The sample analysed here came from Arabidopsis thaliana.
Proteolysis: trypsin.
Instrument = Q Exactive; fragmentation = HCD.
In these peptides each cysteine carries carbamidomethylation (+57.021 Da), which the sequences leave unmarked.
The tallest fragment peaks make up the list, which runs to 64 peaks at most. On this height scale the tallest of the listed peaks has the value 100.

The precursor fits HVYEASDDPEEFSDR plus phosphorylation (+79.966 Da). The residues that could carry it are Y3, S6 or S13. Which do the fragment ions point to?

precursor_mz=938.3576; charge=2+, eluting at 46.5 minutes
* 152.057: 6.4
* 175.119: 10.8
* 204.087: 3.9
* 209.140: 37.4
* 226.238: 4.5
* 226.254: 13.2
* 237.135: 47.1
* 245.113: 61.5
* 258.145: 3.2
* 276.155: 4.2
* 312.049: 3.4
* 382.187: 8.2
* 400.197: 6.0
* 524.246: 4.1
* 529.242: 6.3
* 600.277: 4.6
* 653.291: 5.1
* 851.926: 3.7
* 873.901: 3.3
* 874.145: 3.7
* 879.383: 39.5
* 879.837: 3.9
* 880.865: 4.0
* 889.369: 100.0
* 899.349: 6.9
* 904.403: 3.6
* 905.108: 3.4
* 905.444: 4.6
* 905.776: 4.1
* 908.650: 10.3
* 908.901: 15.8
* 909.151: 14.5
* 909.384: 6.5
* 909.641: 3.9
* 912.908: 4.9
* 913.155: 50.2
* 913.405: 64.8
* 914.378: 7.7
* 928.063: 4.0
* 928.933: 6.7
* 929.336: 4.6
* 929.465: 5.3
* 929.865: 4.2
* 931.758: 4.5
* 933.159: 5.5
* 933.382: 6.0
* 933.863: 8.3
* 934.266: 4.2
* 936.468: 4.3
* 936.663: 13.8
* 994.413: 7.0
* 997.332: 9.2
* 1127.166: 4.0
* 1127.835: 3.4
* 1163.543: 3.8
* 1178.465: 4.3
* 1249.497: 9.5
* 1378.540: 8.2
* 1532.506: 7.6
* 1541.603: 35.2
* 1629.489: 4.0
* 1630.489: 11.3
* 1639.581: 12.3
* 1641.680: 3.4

Modification site S6, peptide HVYEAS[Phospho]DDPEEFSDR. For b(3) at 400.197, b(4) at 529.242 and b(5) at 600.277, S6 gives a match and placement on Y3 gives none. The modification must be on S6, not on S13, to fit y(7) at 879.383, y(8) at 994.413 and b(8) at 997.332.

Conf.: secure
Matched peaks: precursor-98^2 889.369; b(2) 237.135; y(7) 879.383; a(2) 209.140; y(13)-98 1541.603; y(13) 1639.581; y(1) 175.119; y(11)-98 1249.497; b(8) 997.332; b(3)-18 382.187; y(12)-98 1378.540; y(8) 994.413; b(8)-98 899.349; b(4) 529.242; b(3) 400.197; y(5) 653.291; b(5) 600.277; y(10)-98 1178.465; y(4) 524.246